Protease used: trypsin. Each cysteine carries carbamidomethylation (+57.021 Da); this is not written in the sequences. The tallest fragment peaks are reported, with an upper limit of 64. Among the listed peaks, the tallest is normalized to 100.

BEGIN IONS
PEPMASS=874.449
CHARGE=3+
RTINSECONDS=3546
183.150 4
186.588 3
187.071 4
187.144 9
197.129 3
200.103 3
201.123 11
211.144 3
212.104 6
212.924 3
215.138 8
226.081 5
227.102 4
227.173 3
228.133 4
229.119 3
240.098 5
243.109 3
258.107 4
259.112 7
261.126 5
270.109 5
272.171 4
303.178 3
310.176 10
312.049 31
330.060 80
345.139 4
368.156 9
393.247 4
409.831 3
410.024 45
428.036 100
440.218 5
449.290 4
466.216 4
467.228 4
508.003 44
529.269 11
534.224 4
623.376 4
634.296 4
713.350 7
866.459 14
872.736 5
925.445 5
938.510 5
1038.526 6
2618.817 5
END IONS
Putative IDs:
  EGAQVDLTENQLTLATADQTLVYK - 90%
Elemental formula: C113H185N29O42 | Calculated monoisotopic mass: 2620.3232 Da | Intensity explained: 11% | Bonds covered: 6 of 23 | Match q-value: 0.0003 | Neutral mass: 2620.325 Da
Peak labels:
ion	m/z
y7	866.459
y2	310.176
b4-H2O	368.156
b7	713.350
b3-H2O	240.098
b2	187.071
b5-H2O	467.228
y5	623.376
b3	258.107